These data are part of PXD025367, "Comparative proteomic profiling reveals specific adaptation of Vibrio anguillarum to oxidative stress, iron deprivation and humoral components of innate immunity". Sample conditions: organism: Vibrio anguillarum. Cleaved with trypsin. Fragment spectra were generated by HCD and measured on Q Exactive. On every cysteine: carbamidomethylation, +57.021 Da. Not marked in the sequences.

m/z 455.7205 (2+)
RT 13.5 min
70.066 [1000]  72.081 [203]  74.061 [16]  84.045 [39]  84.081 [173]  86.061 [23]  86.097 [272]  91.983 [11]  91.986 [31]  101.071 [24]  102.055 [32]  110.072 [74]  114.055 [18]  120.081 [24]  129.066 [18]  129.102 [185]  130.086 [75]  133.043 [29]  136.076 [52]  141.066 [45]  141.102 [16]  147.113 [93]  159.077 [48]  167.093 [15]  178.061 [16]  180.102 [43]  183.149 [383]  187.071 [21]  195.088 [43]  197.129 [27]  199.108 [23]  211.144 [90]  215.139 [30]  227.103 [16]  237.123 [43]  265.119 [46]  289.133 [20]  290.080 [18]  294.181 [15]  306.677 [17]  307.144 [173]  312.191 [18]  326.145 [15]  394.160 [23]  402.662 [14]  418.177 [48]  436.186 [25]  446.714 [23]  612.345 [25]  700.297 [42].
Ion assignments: y1 +K = 147.113, y2 +C = 307.144, y3 +E = 436.186, y5 +TY = 700.297, b2 +PL = 211.144, b3 +T = 312.191, y1-H2O = 129.102, y1-NH3 = 130.086, y2-H2O = 289.133, y3-H2O = 418.177, b3-H2O = 294.181, a2 = 183.149, parent-H2O++ = 446.714, internal LT-H2O = 197.129, internal LT = 215.139, internal TY-CO = 237.123, internal TY = 265.119, internal EC = 290.080, internal TYE = 394.160, Imm-P = 70.066, Imm-T = 74.061, Imm-E-H2O = 84.045, Imm-K-NH3 = 84.081, Imm-L/I = 86.097, Imm-E = 102.055, Imm-C(cam) = 133.043, Imm-Y = 136.076
Suggested sequence: PLTYECK
Chance of being right: 0.98
Also possible: none
Modifications: only the fixed ones; Error: -0.2 ppm; Share of listed intensity explained: 79%; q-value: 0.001; Termini: one end was not made by the enzyme; Residues the ladder does not order: P1-L2